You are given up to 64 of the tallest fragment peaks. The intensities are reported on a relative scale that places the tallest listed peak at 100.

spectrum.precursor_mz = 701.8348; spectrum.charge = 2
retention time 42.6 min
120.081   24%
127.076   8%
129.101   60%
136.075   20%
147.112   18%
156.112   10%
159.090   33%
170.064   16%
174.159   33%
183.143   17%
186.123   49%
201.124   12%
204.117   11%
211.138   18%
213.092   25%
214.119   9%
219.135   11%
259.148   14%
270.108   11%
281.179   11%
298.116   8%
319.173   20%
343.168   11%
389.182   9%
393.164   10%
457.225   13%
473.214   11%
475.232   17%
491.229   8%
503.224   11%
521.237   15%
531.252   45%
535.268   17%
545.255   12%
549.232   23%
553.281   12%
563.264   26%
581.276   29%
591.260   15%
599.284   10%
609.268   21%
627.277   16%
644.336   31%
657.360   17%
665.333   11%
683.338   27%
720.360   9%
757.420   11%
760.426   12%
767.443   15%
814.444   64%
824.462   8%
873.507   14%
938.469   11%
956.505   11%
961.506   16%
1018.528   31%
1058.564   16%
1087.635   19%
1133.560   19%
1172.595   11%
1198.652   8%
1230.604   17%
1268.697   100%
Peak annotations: 319.17 = y3 +GSR, 531.25 = y5 +PD, 644.34 = y6 +L, 757.42 = y7 +L, 814.44 = y8 +G, 961.51 = y9 +F, 1018.53 = y10 +G, 1133.56 = y11 +D, 1230.60 = y12 +P, 270.11 = b3 +GDP, 120.08 = F immonium
Candidate: GDPDGFGLLPDGSR
Certainty: 0.99
Other possibilities: none in contention
Mods: none
Chemical formula: C60H91N17O22
Calculated mass: 1401.6525 Da
Precursor error: +1.8 ppm
Bond coverage: 9 of 13
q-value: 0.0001
Precursor neutral mass: 1401.655 Da

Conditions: Cleavage enzyme: trypsin.